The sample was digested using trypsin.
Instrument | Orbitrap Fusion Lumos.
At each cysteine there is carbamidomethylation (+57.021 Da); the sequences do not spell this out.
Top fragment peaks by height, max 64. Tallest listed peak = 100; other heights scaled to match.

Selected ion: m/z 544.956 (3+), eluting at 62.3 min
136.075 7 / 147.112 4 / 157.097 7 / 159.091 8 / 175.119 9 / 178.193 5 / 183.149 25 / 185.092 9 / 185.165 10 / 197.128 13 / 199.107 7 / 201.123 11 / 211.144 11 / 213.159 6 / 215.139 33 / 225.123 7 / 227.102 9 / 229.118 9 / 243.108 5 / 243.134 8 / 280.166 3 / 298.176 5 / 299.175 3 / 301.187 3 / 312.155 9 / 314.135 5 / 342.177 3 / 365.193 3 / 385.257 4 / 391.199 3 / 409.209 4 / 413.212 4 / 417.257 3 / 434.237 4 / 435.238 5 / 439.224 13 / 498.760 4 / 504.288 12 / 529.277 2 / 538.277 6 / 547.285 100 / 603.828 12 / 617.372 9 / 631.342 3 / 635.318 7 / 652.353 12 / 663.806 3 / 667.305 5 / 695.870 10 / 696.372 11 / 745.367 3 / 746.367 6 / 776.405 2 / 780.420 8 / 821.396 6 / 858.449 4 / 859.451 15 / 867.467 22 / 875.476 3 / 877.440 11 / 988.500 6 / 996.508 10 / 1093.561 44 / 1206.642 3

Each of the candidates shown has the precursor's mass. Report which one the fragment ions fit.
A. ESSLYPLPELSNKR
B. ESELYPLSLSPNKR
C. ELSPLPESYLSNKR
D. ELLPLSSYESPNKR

C, sequence ELSPLPESYLSNKR.

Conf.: firm, 99%
What each peak is:
547.285	y9++
1093.561	y9
215.139	a2
183.149	int(PL-CO)
867.467	y7
652.353	y11++
603.828	y10++
504.288	y4
201.123	int(LS)
211.144	int(PL)
696.372	y12++ isotope
695.870	y12++
996.508	y8
227.102	int(PE)
312.155	b3-H2O
185.092	int(SP)
175.119	y1
617.372	y5
243.134	b2
225.123	b2-H2O
136.075	immonium Y
199.107	int(PE-CO)
157.097	int(SP-CO)
538.277	y9-H2O++
435.238	y11+++
298.176	int(LSP)
314.135	int(PES)
434.237	y7++
498.760	y8++
409.209	b4-H2O
1206.642	y10
417.257	y3
280.166	int(LSP-H2O)